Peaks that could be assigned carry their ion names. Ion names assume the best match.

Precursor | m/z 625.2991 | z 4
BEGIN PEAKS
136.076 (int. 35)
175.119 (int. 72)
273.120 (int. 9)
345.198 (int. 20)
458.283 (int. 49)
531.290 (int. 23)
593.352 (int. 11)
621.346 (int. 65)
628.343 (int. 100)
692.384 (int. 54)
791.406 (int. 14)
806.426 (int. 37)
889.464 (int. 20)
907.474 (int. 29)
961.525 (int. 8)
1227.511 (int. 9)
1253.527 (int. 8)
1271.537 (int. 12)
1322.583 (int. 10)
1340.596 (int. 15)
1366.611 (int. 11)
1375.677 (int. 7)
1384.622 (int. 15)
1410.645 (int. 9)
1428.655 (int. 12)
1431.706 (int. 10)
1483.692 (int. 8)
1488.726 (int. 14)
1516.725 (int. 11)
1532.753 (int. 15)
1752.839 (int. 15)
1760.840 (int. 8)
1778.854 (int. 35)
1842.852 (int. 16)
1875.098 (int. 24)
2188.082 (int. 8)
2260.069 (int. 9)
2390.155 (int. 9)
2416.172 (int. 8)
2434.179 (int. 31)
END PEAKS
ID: not identified

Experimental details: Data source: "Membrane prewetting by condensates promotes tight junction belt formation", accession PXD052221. The biological source of the sample is Canis lupus familiaris. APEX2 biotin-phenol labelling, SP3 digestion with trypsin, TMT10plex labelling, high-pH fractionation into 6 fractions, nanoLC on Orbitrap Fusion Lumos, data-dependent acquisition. Experimental condition: strain: MDCK-II. The sample was digested using trypsin. Instrument: Orbitrap Fusion Lumos.